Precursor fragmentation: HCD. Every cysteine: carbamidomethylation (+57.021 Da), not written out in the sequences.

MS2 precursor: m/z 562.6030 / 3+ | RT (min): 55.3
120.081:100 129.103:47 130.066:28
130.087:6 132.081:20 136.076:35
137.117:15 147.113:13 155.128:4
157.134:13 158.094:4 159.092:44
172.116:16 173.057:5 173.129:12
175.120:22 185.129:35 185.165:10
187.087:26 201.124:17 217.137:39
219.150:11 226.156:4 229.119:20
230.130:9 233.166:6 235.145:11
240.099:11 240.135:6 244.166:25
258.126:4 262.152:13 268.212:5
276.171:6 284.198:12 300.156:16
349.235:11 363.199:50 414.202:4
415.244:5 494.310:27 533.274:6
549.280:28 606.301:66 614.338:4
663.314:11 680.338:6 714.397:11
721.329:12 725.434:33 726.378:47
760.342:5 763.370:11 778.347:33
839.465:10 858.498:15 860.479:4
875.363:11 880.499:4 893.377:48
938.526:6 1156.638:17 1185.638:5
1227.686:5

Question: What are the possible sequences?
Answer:
  FKEQFLDGDGWTSR 99%

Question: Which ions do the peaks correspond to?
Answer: 175.12 y1 | 262.15 y2 | 363.20 y3 | 549.28 y4 | 606.30 y5 | 721.33 y6 | 778.35 y7 | 893.38 y8 | 276.17 b2 | 533.27 b4 | 680.34 b5 | 158.09 y1-NH3 | 760.34 y7-H2O | 875.36 y8-H2O | 663.31 b5-NH3 | 120.08 Imm-F | 159.09 Imm-W

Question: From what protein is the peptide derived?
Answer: Calreticulin (CALR, P27797), residues 23 to 36.

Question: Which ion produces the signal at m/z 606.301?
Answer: The signal at m/z 606.301 is annotated y5: the last 5 residues (GWTSR), charge 1+.

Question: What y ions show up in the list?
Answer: y1, y2, y3, y4, y5, y6, y7 and y8.